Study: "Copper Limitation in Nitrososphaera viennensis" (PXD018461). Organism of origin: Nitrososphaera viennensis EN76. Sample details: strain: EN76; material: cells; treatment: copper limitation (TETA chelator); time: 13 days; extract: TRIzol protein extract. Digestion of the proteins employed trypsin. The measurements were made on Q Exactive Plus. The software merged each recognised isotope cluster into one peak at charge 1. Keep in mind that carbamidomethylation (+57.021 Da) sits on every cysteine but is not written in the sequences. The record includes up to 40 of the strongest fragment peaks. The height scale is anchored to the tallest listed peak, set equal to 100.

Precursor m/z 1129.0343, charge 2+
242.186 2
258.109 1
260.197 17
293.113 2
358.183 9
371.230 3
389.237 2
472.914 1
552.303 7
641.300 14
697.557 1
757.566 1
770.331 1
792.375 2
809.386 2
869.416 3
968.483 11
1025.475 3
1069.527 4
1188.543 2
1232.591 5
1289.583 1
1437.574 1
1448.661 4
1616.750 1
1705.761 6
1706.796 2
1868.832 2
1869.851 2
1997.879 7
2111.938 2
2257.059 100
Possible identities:
- SNRPADEVVTYSEQEYELK, confident, 99%
Mods: none | Bond coverage: 11 of 18 | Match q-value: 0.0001 | Protein: DNA-directed RNA polymerase subunit Rpo6 (rpoK, A0A060HNC6) | Protein positions: 36-54 | Taxon: Nitrososphaera viennensis | Measured neutral mass: 2256.054 Da
Fragment assignments: 242.186 y2-H2O+ | 258.109 internal EQ | 260.197 y2+ | 293.113 internal EY | 358.183 b3+ | 371.230 y3-H2O+ | 389.237 y3+ | 552.303 y4+ | 641.300 b6+ | 770.331 b7+ | 792.375 y6-NH3+ | 869.416 b8+ | 968.483 b9+ | 1025.475 y8+ | 1069.527 b10+ | 1188.543 y9+ | 1232.591 b11+ | 1289.583 y10+ | 1448.661 b13+ | 1616.750 y13+ | 1705.761 b15+ | 1868.832 b16+ | 1869.851 b16+ M+1 | 1997.879 b17+ | 2257.059 parent+